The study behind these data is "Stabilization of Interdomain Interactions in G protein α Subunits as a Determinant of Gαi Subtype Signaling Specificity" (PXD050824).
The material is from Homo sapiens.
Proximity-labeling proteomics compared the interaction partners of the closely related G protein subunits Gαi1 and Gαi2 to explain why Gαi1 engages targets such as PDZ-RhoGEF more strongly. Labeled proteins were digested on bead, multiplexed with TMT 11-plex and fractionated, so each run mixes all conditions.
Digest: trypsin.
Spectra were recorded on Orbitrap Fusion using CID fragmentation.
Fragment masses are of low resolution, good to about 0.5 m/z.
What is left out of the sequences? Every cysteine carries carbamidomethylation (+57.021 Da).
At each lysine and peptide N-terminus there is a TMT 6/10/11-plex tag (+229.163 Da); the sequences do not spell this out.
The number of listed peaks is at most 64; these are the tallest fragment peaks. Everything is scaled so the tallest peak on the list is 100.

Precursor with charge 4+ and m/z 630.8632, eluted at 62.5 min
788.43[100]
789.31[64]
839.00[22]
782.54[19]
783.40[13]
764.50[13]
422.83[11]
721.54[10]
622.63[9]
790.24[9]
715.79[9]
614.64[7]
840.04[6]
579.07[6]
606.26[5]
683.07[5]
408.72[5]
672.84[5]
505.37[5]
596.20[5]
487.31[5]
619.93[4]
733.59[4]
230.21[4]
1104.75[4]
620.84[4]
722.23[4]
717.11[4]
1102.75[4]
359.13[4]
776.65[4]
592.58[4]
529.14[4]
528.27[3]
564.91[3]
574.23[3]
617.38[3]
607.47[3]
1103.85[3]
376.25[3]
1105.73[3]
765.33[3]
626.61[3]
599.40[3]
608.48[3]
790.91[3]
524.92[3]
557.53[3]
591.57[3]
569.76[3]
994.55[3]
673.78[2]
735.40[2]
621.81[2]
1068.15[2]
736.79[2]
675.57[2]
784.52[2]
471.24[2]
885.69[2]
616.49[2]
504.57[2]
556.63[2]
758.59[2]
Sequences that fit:
1. EQKPNTVGCGKEEK | confident, 99%
Modifications: only the fixed ones
Molecular formula: C97[13C]16H190N24[15N]4O33S
Bond coverage: 6 of 13
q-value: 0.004
From protein: La-related protein 4B (LARP4B, Q92615)
Order not fixed by the main ion series: Q2-K3, P4-N5, V7-E12
Interpreted peaks: 839.00 = y11^2+, 422.83 = b3^2+ or y7^3+, 721.54 = y13^3+, 683.07 = y8^2+, 505.37 = y2, 733.59 = y9^2+, 359.13 = b1, 376.25 = y1